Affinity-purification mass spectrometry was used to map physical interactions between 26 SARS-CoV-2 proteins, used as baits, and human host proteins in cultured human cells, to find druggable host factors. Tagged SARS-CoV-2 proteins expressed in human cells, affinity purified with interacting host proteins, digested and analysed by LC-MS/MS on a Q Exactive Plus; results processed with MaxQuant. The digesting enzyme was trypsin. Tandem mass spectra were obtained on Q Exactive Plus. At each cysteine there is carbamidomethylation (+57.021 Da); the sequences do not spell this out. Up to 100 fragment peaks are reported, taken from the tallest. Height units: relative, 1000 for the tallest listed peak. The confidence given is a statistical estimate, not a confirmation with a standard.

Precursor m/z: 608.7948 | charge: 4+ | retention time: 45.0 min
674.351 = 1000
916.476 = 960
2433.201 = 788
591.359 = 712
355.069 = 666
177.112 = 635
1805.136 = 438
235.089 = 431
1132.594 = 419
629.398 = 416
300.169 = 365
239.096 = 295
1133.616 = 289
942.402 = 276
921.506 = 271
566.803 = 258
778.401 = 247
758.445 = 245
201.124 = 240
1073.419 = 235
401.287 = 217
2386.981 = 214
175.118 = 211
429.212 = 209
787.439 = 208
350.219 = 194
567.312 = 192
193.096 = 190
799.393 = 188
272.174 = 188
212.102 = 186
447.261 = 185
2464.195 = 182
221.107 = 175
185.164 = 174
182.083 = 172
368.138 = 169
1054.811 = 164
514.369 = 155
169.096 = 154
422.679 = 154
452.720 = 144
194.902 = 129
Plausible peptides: {"HVICTSEDMLNPNYEDLLIR": "99%"}
PTMs: only the fixed ones; Monoisotopic mass: 2431.1512 Da; Precursor error: -0.4 ppm; Cleavages seen: 10 of 19; Measured neutral mass: 2431.150 Da; Order not fixed by the main ion series: H1-I3, C4-D8, L10-N11, P12-N13
Fragment ions: y1 = 175.118; b3 = 350.219; y3 = 401.287; y4 = 514.369; y9++ = 566.803; y5 = 629.398; y6 = 758.445; y7 = 921.506; b8 = 942.402; b9 = 1073.419; y9 = 1132.594